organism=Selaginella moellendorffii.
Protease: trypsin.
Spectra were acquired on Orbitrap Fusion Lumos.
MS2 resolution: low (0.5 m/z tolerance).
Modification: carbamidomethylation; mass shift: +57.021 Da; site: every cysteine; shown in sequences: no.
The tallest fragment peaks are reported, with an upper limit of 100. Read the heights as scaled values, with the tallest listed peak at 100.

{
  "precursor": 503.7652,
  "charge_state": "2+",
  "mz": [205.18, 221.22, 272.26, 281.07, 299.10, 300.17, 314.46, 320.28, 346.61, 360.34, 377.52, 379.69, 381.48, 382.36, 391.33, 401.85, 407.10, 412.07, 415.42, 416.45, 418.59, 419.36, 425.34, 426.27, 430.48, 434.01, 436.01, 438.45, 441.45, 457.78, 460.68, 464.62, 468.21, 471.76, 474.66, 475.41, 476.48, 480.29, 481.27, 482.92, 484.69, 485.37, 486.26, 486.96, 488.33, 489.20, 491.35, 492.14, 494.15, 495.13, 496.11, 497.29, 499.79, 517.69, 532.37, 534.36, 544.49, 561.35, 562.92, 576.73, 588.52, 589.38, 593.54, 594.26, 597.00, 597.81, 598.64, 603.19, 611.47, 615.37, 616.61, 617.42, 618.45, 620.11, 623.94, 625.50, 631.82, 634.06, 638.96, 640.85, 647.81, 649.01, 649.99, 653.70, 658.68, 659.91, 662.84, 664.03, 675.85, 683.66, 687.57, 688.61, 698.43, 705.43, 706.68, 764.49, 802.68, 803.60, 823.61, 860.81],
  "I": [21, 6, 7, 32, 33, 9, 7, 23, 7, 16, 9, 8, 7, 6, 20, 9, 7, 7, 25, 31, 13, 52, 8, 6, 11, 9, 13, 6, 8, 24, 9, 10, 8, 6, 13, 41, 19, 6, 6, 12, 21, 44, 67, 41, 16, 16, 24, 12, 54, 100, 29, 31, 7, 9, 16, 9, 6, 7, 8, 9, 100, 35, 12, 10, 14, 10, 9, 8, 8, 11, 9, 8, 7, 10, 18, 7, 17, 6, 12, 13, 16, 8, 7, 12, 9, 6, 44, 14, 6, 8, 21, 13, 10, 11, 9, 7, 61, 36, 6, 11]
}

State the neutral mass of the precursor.
1005.516 Da, i.e. (m/z − 1.00728) × 2.

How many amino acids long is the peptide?
9 residues.

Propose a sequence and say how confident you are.
GFDVIDNVK, 98%

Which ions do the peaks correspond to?
205.18 [b2], 320.28 [b3], 360.34 [y3], 401.85 [y7^2+], 419.36 [b4], 475.41 [y4], 495.13 [prec-H2O^2+], 532.37 [b5], 588.52 [y5], 589.38 [y5 iso1], 687.57 [y6], 802.68 [y7], 803.60 [y7 iso1]